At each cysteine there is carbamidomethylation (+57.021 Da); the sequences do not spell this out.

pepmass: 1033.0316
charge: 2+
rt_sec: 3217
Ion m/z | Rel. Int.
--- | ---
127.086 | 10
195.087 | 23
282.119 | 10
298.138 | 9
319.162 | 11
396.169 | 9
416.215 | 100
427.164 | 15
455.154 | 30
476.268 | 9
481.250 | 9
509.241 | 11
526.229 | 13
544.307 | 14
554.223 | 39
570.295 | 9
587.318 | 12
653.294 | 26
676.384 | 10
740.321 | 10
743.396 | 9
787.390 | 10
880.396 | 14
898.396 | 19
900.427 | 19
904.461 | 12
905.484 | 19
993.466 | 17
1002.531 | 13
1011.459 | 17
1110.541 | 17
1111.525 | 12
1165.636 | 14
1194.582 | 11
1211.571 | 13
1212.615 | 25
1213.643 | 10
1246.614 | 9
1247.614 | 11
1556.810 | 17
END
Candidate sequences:
* GHSNIYEVFLTQTVDTLK, 0.90
Error: -2.0 ppm | Explained intensity: 23% | Cleavages seen: 8 of 17 | Protein match: Ubiquitin-like protein ISG15 (Isg15, Q64339) | Protein positions: 89-106 | Species: Mus musculus | Observed mass: 2064.049 Da | Stretches of unproven order: G1-H2, Y6-V8, F9-L10, T11-Q12, T13-V14, D15-K18
Matched peaks: 476.27 = y4; 676.38 = y6; 905.48 = y8; 1165.64 = y10; 1556.81 = y13; 195.09 = b2; 282.12 = b3; 396.17 = b4; 509.24 = b5; 900.43 = b8; 481.25 = a5

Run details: Taxon: Mus musculus. Sample conditions: material: liver; extract: carbamyl-lysine peptide immunoenrichment. The proteins had been digested by trypsin. MS2 spectra: HCD, acquired on Orbitrap Fusion Lumos.